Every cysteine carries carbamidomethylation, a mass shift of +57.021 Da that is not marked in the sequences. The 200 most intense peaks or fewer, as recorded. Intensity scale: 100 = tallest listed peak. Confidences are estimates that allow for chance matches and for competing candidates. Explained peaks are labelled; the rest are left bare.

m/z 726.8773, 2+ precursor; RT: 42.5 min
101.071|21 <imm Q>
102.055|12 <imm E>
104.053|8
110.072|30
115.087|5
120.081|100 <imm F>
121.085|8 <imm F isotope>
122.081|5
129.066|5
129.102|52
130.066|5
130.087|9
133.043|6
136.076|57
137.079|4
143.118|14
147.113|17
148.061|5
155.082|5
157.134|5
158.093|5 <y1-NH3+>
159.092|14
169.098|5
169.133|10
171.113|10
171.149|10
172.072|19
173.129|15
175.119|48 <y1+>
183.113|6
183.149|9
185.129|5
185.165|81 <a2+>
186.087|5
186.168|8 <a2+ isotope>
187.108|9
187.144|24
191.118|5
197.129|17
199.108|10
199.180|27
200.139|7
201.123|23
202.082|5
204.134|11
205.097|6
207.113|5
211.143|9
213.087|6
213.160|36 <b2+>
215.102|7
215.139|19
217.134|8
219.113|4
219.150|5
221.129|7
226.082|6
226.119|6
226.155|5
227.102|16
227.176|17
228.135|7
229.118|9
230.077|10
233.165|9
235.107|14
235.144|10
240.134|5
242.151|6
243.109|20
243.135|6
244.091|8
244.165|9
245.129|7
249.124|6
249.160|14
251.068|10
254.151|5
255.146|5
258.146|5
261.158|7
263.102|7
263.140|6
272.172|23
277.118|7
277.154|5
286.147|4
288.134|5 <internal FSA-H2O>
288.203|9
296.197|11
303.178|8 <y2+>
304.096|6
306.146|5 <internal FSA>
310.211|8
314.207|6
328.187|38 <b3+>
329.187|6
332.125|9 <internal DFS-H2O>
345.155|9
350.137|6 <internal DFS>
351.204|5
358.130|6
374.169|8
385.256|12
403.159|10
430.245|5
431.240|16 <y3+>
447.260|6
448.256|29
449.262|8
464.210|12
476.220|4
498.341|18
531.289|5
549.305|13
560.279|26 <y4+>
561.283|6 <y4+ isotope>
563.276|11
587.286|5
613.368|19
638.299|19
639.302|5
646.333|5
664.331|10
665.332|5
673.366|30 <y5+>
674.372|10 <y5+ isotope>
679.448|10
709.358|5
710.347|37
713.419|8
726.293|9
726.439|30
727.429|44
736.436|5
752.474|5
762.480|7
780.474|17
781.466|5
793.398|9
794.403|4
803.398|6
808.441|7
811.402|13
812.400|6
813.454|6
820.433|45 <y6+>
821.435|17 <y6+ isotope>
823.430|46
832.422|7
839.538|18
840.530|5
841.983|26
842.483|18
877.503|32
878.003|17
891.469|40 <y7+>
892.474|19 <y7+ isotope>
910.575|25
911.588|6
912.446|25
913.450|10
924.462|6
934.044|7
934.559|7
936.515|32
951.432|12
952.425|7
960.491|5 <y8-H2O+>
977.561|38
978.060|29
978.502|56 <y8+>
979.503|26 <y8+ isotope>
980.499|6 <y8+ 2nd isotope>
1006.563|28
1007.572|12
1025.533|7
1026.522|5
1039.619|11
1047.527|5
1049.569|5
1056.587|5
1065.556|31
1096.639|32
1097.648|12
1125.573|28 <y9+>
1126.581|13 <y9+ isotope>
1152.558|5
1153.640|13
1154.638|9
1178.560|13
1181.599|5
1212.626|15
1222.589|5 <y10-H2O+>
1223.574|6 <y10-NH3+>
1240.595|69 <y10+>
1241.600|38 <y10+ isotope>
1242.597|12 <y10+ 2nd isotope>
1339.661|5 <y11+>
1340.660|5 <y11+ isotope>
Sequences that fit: {"LVDFSAFLEQQR": "high"}
Modifications: none
Chemical formula: C66H101N17O20
Theoretical neutral mass: 1451.7409 Da
Share of listed intensity explained: 31%
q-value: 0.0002
Measured neutral mass: 1451.740 Da
Order not fixed by the main ion series: none
Looks chimeric with: NDQGEALLDILPR (2+, m/z 727.39): 230.077 b2+ | 272.172 y2+ | 385.256 y3+ | 498.341 y4+ | 613.368 y5+ | 839.538 y7+ | 910.575 y8+ | 1039.619 y9+ | 1096.639 y10+

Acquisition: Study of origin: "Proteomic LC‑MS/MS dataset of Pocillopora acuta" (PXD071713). This one is from Pocillopora acuta. Sample conditions: material: whole larvae (pool of 10); time: stage 4 settler. Peptides were produced with trypsin as the protease. Fragmentation: HCD; instrument: Q Exactive HF.